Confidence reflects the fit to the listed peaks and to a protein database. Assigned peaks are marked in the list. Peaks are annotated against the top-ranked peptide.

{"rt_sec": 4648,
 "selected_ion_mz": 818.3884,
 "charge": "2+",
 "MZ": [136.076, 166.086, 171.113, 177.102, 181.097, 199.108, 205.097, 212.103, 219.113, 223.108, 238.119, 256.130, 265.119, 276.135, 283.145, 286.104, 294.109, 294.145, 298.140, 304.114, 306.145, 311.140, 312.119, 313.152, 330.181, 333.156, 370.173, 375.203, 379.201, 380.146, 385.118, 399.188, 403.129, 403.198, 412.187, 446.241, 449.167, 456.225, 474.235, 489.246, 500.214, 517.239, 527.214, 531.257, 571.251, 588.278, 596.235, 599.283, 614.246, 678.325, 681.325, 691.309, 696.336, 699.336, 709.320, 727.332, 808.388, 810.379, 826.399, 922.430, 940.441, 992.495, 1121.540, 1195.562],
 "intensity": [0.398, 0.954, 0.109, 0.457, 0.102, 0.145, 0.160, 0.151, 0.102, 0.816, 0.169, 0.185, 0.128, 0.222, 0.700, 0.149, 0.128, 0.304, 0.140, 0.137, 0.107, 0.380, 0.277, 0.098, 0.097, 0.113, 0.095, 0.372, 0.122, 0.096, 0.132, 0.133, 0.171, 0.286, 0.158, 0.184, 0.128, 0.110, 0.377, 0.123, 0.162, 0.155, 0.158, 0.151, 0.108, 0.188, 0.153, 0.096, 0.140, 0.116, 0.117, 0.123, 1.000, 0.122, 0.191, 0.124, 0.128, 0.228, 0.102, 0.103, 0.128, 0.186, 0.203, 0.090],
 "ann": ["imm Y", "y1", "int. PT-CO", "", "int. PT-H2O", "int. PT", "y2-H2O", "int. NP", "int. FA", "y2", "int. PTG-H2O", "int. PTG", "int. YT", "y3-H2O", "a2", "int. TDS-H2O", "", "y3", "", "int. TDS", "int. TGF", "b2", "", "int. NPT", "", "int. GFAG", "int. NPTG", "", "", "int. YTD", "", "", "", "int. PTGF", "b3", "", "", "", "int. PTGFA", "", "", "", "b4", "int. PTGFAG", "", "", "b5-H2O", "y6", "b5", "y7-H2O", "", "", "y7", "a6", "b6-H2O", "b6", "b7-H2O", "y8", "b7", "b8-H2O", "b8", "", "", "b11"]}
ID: FYTDSIVNPTGFAGF (prob. 0.99)
Mods: none
Elemental formula: C78H106N16O23
Theoretical neutral mass: 1634.7617 Da
Bond coverage: 12 of 14
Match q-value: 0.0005
Observed mass: 1634.762 Da
Termini: one end was not made by the enzyme

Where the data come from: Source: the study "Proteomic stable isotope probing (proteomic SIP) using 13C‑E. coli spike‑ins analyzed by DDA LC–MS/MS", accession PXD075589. Conditions of this sample: organism: mouse gut microbiome with Escherichia coli spike-in; material: feces peptides spiked with E. coli peptides; treatment: 13C-labeled E. coli peptide spike-in; dose: 2 atom% 13C. Enzyme: trypsin. Instrument and fragmentation method: Orbitrap Fusion, HCD.